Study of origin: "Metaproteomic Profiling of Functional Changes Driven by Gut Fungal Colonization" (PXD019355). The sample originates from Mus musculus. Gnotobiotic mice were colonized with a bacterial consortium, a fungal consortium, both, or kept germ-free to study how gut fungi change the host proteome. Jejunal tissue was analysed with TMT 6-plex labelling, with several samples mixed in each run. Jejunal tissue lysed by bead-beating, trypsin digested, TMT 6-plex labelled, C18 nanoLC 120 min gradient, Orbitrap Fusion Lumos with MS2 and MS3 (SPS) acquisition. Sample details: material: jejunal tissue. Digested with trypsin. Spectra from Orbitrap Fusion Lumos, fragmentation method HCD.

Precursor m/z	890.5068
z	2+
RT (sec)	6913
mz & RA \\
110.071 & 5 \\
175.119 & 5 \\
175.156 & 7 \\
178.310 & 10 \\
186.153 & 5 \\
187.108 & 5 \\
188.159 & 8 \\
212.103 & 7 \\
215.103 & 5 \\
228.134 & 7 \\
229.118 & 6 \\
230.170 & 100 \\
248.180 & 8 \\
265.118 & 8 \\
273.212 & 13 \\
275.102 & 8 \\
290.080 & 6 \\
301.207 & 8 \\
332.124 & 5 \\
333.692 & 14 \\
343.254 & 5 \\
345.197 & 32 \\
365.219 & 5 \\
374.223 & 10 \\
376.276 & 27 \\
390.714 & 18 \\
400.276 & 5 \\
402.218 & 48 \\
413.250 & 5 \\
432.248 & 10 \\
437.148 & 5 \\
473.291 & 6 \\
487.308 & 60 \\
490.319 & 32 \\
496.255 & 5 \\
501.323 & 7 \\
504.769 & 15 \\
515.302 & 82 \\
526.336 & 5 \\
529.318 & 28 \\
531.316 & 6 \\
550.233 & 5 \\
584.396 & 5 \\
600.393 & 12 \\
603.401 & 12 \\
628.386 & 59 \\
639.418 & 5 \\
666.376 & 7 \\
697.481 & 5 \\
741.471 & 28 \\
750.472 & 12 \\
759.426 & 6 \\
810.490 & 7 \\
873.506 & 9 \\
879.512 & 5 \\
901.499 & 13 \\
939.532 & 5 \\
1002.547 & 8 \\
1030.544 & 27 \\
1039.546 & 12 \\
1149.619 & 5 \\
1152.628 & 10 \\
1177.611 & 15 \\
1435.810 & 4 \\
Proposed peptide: [+229.1629]-DGIILC[+57.0215]EFINK[+229.1629] (very strong)
Modifications: a TMT 6/10/11-plex tag on the N-terminus, carbamidomethylation on C6 and a TMT 6/10/11-plex tag on K11
Molecular formula: C75[13C]8H136N16[15N]2O22S
Calculated monoisotopic mass: 1779.0006 Da
Explained intensity: 70%
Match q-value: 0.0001
Observed mass: 1778.999 Da
Ions assigned: 228.134 -> internal-IN | 230.170 -> intact tag | 290.080 -> internal-C[+57.0215]E | 345.197 -> b(1) | 374.223 -> a(2) | 376.276 -> y(1) | 402.218 -> b(2) | 437.148 -> internal-C[+57.0215]EF | 473.291 -> y(2)-NH3 | 487.308 -> a(3) | 490.319 -> y(2) | 515.302 -> b(3) | 550.233 -> internal-LC[+57.0215]EF | 600.393 -> a(4) | 603.401 -> y(3) | 628.386 -> b(4) | 741.471 -> b(5) | 750.472 -> y(4) | 873.506 -> a(6) | 879.512 -> y(5) | 901.499 -> b(6) | 1002.547 -> a(7) | 1030.544 -> b(7) | 1039.546 -> y(6) | 1149.619 -> a(8) | 1152.628 -> y(7) | 1177.611 -> b(8) | 1435.810 -> y(10)